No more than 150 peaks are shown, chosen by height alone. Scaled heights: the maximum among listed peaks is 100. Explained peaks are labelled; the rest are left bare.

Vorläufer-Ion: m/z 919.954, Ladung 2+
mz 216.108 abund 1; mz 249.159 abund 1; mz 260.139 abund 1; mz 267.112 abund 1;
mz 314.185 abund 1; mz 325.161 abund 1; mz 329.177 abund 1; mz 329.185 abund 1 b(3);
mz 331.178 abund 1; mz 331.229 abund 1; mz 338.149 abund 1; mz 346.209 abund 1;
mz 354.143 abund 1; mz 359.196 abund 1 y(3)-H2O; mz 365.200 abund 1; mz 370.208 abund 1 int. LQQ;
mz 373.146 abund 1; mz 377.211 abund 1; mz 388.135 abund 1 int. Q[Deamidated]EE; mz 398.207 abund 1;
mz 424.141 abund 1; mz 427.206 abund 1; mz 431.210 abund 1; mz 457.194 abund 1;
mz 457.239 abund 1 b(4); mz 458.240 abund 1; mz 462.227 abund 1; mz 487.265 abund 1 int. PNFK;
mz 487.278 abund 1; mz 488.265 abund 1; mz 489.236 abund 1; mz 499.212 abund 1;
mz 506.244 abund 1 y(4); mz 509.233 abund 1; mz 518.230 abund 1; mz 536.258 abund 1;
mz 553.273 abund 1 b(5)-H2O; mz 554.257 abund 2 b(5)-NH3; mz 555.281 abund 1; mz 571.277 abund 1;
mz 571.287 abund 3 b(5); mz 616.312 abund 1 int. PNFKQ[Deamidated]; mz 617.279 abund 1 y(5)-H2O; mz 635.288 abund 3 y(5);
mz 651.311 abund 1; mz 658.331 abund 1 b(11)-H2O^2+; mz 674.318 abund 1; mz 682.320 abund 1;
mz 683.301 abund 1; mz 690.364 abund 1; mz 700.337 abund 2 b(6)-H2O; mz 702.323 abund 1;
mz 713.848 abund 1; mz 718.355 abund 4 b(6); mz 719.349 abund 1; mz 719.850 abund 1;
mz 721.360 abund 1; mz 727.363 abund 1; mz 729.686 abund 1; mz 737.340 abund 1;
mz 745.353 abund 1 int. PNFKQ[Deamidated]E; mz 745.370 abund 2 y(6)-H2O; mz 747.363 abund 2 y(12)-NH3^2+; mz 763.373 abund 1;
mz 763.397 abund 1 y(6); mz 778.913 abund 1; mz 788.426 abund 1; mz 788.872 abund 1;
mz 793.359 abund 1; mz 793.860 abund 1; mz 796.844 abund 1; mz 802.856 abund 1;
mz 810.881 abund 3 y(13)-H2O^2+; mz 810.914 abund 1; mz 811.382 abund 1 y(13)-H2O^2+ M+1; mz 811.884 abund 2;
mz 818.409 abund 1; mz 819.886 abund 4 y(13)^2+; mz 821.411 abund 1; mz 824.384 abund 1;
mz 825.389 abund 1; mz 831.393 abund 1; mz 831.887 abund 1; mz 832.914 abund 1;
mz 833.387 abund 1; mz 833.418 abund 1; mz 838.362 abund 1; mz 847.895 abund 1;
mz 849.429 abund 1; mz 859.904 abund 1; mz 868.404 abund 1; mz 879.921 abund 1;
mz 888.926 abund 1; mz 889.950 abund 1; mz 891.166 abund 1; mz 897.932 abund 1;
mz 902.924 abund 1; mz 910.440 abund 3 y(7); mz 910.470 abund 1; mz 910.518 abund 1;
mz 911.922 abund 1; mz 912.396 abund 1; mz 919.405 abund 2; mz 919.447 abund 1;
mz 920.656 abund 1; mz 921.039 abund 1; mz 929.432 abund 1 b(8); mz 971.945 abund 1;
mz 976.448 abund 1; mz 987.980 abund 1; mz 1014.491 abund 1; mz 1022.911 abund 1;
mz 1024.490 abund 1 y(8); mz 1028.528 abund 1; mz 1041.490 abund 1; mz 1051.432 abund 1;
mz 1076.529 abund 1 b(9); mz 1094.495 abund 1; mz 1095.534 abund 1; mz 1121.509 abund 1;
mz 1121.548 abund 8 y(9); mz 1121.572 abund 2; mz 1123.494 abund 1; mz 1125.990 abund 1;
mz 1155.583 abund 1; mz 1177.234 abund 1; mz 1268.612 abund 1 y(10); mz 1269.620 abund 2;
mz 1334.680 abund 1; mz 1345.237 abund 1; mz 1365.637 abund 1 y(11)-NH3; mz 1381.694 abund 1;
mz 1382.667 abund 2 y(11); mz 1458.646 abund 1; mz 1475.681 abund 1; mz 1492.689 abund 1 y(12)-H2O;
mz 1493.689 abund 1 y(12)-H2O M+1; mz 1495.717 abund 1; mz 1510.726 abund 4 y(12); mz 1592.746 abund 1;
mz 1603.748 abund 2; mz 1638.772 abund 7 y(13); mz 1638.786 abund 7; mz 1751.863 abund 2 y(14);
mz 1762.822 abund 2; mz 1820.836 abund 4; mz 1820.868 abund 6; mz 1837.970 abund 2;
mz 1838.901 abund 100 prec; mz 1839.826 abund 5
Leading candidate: SLQQNFPNFKQ[Deamidated]EETK (0.98)
Theoretical neutral mass: 1837.8846 Da
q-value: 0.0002
Observed mass: 1837.893 Da
Order not shown by the fragments: E12-K15

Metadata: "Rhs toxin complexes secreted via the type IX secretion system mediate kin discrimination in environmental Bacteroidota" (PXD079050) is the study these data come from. Organism of origin: Chryseobacterium nematophagum. Sample conditions: material: culture supernatant (secreted proteins); time: overnight culture; extract: TCA precipitation. Digestion: trypsin. Instrument for these spectra: timsTOF HT.